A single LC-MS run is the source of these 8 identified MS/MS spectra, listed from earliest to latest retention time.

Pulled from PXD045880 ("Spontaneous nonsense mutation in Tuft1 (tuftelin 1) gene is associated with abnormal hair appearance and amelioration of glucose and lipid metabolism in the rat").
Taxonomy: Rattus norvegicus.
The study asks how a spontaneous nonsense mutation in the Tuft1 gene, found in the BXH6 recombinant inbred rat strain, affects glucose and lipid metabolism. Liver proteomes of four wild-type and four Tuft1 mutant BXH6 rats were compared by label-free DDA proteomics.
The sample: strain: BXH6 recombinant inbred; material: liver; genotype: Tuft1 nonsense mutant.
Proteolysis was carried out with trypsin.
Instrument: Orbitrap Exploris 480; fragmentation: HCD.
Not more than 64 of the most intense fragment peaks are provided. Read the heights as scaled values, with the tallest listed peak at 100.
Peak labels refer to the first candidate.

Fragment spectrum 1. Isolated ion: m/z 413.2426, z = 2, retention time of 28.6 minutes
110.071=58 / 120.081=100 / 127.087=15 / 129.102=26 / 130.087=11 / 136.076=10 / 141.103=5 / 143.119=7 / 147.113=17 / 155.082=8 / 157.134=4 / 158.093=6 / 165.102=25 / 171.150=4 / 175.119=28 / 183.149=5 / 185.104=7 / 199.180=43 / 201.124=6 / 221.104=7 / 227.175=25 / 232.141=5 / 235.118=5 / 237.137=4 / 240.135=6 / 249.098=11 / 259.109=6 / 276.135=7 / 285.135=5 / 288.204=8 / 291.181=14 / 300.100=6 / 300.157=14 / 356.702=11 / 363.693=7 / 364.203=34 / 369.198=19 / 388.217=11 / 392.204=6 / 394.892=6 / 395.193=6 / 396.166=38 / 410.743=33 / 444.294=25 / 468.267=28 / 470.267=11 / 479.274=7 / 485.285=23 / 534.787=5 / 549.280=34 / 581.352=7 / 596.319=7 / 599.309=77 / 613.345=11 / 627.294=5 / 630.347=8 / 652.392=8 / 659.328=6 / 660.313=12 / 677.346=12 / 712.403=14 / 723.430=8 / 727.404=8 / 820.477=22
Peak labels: y1 175.119, y2 232.141, y3 369.198, y4 468.267, y5 599.309, y5^2 300.157, y6 712.403, y6^2 356.702, b2 227.175, y1-NH3 158.093, a2 199.180, immonium H 110.071
Assignment: LLMVHGR
Estimated probability: 0.99
Alternatives: none
Modified residues: none; Error: +1.9 ppm; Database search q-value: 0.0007; Stretches of unproven order: none

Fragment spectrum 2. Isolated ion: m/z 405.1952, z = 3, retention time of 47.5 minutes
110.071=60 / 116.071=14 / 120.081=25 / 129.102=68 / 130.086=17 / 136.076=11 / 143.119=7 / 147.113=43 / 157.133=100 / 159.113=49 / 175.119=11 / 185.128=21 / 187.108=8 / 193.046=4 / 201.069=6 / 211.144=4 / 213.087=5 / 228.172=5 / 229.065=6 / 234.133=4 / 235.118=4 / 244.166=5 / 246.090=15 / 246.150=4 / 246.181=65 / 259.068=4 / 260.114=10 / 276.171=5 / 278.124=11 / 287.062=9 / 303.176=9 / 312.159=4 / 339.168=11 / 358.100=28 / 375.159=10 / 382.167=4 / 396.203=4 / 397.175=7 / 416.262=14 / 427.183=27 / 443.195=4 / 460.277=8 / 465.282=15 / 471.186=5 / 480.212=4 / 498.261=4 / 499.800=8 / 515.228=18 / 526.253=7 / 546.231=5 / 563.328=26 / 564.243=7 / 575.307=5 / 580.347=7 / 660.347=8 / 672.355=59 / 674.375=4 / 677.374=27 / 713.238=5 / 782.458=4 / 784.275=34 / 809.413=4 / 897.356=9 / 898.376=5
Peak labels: y1 147.113, y2 246.181, y4 460.277, y5 575.307, y6 672.355, y7 809.413, y9^2 515.228, b2 185.128, y1-H2O 129.102, y1-NH3 130.086, y7-H2O^2 396.203, a2 157.133, a3 228.172, internal-PD 213.087, internal-HP 235.118, internal-C(+45.99)H-CO 259.068, internal-C(+45.99)H 287.062, internal-AC(+45.99)H 358.100, internal-PDVD 427.183, internal-LAC(+45.99)H 471.186, internal-PDVDV 526.253, immonium H 110.071
Assignment: ALAC(+45.99)HPDVDVK
Estimated probability: 0.99
Alternatives: none
Modified residues: methylthio (MMTS) blocking on C4; Error: +0.5 ppm; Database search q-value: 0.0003; Stretches of unproven order: A1-L2, A3-C4, V8-D9

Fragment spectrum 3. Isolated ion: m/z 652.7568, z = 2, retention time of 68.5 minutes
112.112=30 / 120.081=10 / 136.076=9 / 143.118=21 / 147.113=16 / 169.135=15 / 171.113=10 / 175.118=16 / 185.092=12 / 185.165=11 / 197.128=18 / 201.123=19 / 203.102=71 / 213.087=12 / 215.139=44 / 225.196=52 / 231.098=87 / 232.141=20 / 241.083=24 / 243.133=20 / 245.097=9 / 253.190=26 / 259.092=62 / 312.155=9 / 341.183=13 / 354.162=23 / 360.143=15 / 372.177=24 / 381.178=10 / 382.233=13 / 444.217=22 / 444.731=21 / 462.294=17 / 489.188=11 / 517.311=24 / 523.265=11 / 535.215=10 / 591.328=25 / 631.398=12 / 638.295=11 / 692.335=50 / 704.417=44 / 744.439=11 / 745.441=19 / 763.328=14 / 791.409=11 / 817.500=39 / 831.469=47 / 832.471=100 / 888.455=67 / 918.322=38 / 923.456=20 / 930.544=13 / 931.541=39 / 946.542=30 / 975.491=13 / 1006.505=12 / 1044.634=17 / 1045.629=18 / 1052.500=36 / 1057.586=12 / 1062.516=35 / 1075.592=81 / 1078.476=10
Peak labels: y1 175.118, y5 523.265, y6 638.295, y8 918.322, immonium F 120.081
Assignment: ESGIC(+45.99)MDSGGFR
Estimated probability: 0.90
Alternatives: none
Modified residues: methylthio (MMTS) blocking on C5; Error: -0.4 ppm; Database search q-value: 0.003; Stretches of unproven order: E1-I4, C5-M6, S8-F11
Probably mixed in: TEEELLETTLK [z=2] - y1 147.113, b2 231.098, b3 360.143, y4 462.294, y6 704.417, y7 817.500, y8 946.542, y9 1075.592

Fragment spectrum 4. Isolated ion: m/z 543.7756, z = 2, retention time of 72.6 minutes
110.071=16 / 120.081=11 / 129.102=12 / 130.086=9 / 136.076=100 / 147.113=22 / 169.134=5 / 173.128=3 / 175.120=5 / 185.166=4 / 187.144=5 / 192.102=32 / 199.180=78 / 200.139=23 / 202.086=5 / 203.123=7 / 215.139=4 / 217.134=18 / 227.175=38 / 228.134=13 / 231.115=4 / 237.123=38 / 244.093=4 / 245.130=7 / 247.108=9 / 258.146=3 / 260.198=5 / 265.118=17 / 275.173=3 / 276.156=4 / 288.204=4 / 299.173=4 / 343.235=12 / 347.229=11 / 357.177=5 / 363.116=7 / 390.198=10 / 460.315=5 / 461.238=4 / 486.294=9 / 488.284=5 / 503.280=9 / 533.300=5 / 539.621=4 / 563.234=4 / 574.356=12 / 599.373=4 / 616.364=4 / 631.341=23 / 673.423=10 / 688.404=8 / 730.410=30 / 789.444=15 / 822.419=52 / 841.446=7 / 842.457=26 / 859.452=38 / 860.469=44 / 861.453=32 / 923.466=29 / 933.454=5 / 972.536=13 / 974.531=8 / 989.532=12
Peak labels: y1 147.113, y2 260.198, y3 347.229, y4 460.315, y5 574.356, y6 673.423, y7 822.419, y8 923.466, b2 265.118, y1-H2O 129.102, y1-NH3 130.086, b2-H2O 247.108, a2 237.123, internal-C(+45.99)VN 363.116, immonium Y 136.076
Assignment: YTC(+45.99)VNLSIK
Estimated probability: 0.90
Alternatives: none
Modified residues: methylthio (MMTS) blocking on C3; Error: +10.8 ppm; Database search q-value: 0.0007; Stretches of unproven order: none

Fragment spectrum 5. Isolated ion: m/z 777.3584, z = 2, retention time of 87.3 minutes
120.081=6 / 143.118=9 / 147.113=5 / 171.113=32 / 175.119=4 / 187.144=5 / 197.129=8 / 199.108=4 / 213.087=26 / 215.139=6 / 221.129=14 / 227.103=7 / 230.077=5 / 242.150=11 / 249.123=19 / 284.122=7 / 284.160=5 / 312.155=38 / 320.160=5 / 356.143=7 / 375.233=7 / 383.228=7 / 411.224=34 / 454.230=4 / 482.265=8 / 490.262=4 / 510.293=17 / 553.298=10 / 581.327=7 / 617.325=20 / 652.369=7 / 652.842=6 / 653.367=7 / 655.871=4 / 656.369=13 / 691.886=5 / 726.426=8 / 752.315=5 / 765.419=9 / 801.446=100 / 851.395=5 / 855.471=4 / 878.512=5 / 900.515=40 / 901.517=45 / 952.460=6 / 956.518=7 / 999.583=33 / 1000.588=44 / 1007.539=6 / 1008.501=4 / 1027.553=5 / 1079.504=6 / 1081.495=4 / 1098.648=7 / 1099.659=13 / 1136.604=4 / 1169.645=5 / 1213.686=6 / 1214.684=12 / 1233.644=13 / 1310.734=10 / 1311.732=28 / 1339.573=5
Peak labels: y1 147.113, y7 851.395, y8 952.460, y9 1081.495, y11 1339.573, b2 215.139, b2-H2O 197.129, a2 187.144
Assignment: LTEEETVC(+45.99)LDLDK
Estimated probability: 0.90
Alternatives: none
Modified residues: methylthio (MMTS) blocking on C8; Error: +1.4 ppm; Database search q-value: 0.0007; Stretches of unproven order: L1-T2, V7-D12
Probably mixed in: VAAPDVVVPTLDTVR [z=2] - b2 171.113, y1 175.119, b3 242.150, y3 375.233, b5 454.230, y4 490.262, b6 553.298, b7 652.369, y7 801.446, y8 900.515, y9 999.583, y10 1098.648, y11 1213.686, y12 1310.734

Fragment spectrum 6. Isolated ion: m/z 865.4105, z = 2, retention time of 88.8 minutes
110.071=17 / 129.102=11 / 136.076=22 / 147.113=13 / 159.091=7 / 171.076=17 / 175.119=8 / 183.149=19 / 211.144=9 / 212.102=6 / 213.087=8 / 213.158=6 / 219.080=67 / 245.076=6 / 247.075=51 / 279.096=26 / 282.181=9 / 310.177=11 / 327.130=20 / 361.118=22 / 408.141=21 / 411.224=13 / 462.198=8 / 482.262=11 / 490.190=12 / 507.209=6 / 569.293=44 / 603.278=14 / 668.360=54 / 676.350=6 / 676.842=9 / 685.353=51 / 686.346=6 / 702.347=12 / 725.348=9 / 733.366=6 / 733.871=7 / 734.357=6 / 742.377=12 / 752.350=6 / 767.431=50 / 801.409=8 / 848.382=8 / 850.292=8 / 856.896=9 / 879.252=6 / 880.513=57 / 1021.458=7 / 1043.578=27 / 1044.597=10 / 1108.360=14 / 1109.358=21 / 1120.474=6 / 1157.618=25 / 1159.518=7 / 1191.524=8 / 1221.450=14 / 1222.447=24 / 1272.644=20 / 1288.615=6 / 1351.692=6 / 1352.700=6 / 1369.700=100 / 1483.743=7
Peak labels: y1 147.113, y2 310.177, y3 411.224, y4 482.262, y5 569.293, y6 668.360, y7 767.431, y8 880.513, y9 1043.578, y10 1157.618, y11 1272.644, y12 1369.700, y12^2 685.353, y13 1483.743, y13^2 742.377, b2 247.075, b3 361.118, y1-H2O 129.102, y12-H2O 1351.692, y12-H2O^2 676.350, y12-NH3^2 676.842, y13-H2O^2 733.366, a2 219.080, precursor-NH3^2 856.896, internal-NP 212.102, internal-PD 213.087, internal-LV 213.158, internal-NPD 327.130, internal-PDNY 490.190, internal-PDNYL 603.278, internal-PDNYLV 702.347, immonium Y 136.076, y13-H2O^2 13C 733.871, y12-H2O 13C 1352.700
Assignment: DMNPDNYLVVSATYK
Estimated probability: 0.99
Alternatives: none
Modified residues: none; Error: +2.1 ppm; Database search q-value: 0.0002; Stretches of unproven order: D1-M2

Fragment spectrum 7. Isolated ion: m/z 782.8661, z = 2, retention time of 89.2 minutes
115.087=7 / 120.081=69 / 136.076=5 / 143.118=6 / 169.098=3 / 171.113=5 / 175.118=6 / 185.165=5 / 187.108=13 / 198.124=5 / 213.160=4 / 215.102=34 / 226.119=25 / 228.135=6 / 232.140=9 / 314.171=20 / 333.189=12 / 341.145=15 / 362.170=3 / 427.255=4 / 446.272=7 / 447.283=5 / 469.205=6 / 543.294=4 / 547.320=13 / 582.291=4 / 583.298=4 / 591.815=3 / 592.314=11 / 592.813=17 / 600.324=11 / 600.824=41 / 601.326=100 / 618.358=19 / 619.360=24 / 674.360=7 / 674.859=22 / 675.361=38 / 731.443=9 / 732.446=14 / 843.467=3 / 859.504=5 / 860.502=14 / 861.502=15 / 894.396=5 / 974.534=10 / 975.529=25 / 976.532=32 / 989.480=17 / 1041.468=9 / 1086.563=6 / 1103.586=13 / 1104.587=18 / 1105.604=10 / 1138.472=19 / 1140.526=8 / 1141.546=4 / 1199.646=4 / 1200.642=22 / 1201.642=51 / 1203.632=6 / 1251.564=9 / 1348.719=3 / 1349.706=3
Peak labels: y9 989.480, y10 1138.472, y11 1251.564, b2 215.102, b3 314.171, b4 427.255, a2 187.108
Assignment: DVVIC(+45.99)PDTSLEEAK
Estimated probability: 0.90
Alternatives: none
Modified residues: methylthio (MMTS) blocking on C5; Error: +1.0 ppm; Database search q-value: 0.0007; Stretches of unproven order: D1-V2, P6-K14

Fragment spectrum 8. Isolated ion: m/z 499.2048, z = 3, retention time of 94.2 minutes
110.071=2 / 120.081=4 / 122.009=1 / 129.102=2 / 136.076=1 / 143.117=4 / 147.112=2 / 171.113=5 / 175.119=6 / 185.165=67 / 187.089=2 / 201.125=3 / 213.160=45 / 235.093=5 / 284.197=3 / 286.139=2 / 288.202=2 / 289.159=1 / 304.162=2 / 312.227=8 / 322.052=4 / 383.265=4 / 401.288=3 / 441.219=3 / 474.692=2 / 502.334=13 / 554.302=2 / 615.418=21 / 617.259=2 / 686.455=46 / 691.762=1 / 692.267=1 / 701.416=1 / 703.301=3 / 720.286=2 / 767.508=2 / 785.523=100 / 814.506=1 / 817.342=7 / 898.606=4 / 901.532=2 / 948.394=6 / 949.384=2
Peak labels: y1 175.119, y2 304.162, y3 441.219, y4 554.302, y5 703.301, y6 817.342, y7 948.394, y7^2 474.692, y10^2 617.259, y11^2 691.762, a2 235.093, immonium H 110.071, y11^2 13C 692.267
Assignment: LC(+45.99)GDLMNC(+45.99)LHER
Estimated probability: 0.90
Alternatives: none
Modified residues: methylthio (MMTS) blocking on C2 and methylthio (MMTS) blocking on C8; Error: +1.0 ppm; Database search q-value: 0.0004; Stretches of unproven order: G3-L5
Probably mixed in: VIVALTLLR [z=2] - b2 213.160, y2 288.202, b3 312.227, b4 383.265, y3 401.288, y4 502.334, y5 615.418, y6 686.455, y7 785.523, y8 898.606